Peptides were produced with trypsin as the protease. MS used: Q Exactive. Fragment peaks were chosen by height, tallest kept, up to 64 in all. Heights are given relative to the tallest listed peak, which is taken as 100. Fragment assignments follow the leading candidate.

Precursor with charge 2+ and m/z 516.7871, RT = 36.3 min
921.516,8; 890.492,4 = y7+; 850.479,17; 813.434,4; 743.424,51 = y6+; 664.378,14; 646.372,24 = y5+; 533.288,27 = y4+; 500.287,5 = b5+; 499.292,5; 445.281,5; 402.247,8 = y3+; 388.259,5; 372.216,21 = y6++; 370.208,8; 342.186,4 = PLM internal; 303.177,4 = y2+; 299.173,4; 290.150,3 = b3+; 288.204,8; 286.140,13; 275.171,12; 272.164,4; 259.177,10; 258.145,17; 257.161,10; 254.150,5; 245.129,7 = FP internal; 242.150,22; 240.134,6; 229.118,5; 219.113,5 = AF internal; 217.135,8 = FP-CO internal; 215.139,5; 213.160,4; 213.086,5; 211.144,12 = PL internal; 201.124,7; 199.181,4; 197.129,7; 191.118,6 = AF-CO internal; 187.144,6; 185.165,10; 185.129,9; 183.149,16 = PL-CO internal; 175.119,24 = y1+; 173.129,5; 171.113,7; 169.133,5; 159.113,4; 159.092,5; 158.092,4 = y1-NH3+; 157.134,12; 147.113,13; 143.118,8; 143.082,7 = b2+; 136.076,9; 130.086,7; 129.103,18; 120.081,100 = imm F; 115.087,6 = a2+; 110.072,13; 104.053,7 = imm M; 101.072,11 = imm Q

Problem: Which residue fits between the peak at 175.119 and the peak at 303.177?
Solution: The step is 128.058; glutamine (Q) has residue mass 128.059 and matches it.

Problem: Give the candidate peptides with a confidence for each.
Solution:
#1 AAFPLMVQR (0.99)

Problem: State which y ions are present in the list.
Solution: y1, y2, y3, y4, y5, y6 and y7.

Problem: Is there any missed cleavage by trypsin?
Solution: Missed cleavages: none.

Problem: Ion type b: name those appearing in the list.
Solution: b2, b3 and b5.